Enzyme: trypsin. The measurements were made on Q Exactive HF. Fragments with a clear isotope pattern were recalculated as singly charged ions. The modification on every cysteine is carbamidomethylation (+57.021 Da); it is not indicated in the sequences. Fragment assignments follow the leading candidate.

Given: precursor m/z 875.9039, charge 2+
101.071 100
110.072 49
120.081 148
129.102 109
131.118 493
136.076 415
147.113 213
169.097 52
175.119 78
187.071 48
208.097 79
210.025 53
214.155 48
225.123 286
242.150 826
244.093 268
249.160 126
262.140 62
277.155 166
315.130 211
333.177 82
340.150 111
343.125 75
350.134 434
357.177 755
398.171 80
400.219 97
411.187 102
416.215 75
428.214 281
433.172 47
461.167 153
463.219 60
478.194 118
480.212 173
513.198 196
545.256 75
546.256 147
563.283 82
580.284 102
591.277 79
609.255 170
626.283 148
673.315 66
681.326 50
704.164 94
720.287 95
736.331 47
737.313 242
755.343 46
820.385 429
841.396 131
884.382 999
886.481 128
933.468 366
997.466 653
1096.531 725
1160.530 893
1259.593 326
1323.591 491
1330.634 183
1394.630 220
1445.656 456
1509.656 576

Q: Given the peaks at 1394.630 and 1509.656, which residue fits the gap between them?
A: The observed gap, 115.026, agrees with the residue mass of aspartate (D), 115.027.

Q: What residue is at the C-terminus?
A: Lysine (K).

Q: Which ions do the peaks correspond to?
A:
- 147.11: y1 +K
- 262.14: y2 +D
- 333.18: y3 +A
- 480.21: y4 +M(+15.99)
- 609.26: y5 +E
- 737.31: y6 +Q
- 884.38: y7 +F
- 997.47: y8 +I
- 1160.53: y9 +Y
- 1323.59: y10 +Y
- 1394.63: y11 +A
- 1509.66: y12 +D
- 242.15: b2 +LQ
- 357.18: b3 +D
- 428.21: b4 +A
- 591.28: b5 +Y
- 129.10: y1-H2O
- 416.22: y4-CH4SO
- 545.26: y5-CH4SO
- 673.32: y6-CH4SO
- 720.29: y6-NH3
- 820.39: y7-CH4SO
- 933.47: y8-CH4SO
- 1096.53: y9-CH4SO
- 1259.59: y10-CH4SO
- 1330.63: y11-CH4SO
- 1445.66: y12-CH4SO
- 225.12: b2-NH3
- 340.15: b3-NH3
- 411.19: b4-NH3
- 736.33: b6-H2O
- 214.16: a2
- 400.22: a4
- 563.28: a5
- 187.07: internal DA
- 244.09: internal QD
- 249.16: internal YI-CO
- 277.16: internal YI
- 315.13: internal QDA
- 350.13: internal DAY
- 398.17: internal AYY
- 478.19: internal QDAY
- 513.20: internal DAYY
- 101.07: Q immonium
- 120.08: F immonium
- 136.08: Y immonium

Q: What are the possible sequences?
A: LQDAYYIFQEM(+15.99)ADK
Confidence in the match: 0.99

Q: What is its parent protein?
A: Coatomer subunit epsilon (COPE, O14579), residues 198 to 211.